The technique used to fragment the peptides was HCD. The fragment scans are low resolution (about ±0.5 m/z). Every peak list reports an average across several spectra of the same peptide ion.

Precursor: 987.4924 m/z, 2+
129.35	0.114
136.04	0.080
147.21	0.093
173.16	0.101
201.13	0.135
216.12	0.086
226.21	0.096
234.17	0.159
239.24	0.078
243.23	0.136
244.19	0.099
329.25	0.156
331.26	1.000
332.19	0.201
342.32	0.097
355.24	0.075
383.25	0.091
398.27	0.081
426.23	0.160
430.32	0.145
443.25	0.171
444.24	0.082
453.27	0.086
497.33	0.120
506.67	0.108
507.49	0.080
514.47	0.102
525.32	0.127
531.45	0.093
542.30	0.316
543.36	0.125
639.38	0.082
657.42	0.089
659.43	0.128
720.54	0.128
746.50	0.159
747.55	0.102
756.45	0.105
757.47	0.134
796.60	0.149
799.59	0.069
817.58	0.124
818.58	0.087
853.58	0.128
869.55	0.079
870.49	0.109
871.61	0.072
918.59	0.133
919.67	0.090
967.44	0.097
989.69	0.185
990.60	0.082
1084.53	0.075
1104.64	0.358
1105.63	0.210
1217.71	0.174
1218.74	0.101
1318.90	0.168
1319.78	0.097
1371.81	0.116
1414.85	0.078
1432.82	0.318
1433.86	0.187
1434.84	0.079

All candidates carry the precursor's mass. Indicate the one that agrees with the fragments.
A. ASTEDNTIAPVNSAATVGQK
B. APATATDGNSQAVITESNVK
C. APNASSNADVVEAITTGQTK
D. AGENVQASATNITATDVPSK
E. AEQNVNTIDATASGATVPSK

Candidate E: AEQNVNTIDATASGATVPSK. Matched b and y fragment ions: 3 for A, 3 for B, 1 for C, 8 for D and 20 for E.

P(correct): 99%
Fragment matches: {"147.21": "y1", "173.16": "a2", "201.13": "b2", "234.17": "y2", "329.25": "b3", "331.26": "y3", "426.23": "b4-NH3", "430.32": "y4", "443.25": "b4", "525.32": "b5-NH3", "531.45": "y5", "542.30": "b5", "543.36": "b5 13C", "639.38": "b6-NH3", "659.43": "y7", "746.50": "y8", "757.47": "b7", "799.59": "y9-H2O", "817.58": "y9", "853.58": "b8-NH3", "870.49": "b8", "871.61": "b8 13C", "918.59": "y10", "919.67": "y10 13C", "967.44": "b9-H2O", "989.69": "y11", "990.60": "y11 13C", "1104.64": "y12", "1105.63": "y12 13C", "1217.71": "y13", "1218.74": "y13 13C", "1318.90": "y14", "1319.78": "y14 13C", "1414.85": "y15-H2O", "1432.82": "y15", "1433.86": "y15 13C"}